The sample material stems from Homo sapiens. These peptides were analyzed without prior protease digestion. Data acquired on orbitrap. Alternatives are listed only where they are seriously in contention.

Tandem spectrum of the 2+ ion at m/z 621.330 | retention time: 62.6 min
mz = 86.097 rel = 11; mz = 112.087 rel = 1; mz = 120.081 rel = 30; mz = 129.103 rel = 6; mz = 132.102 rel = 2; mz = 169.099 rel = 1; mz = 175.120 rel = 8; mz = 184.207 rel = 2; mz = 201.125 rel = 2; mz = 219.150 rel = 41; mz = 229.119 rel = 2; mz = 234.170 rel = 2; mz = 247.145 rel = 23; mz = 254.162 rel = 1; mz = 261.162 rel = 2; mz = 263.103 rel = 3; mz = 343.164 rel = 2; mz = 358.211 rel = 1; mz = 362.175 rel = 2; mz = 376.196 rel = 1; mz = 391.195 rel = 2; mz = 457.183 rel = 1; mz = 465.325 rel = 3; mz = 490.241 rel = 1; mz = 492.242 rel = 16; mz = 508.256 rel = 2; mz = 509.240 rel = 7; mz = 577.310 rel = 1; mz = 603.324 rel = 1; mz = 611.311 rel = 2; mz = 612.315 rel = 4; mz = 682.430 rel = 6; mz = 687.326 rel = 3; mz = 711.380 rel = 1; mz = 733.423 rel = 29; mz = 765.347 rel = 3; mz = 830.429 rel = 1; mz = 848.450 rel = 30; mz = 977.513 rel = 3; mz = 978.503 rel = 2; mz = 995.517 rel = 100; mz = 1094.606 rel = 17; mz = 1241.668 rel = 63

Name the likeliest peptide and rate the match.
FVFDIKTSER
Confidence in the match: confident
Other contenders: none

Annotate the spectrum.
* 86.097 = L/I immonium
* 112.087 = R-NH3 immonium
* 120.081 = F immonium
* 175.120 = y1
* 201.125 = internal DI-CO
* 219.150 = a2
* 229.119 = internal DI
* 247.145 = b2
* 263.103 = internal FD
* 358.211 = y6-H2O 2+
* 362.175 = internal VFD
* 391.195 = y3
* 492.242 = y4
* 509.240 = b4
* 733.423 = y6
* 848.450 = y7
* 977.513 = y8-H2O
* 995.517 = y8

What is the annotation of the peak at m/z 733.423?
That peak, m/z 733.423, is y6: the last 6 residues (IKTSER), charge 1+.

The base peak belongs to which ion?
For m/z 995.517, the assignment is y8: the last 8 residues (FDIKTSER), charge 1+.

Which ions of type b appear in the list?
b2 and b4.

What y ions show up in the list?
y1, y3, y4, y6, y7 and y8.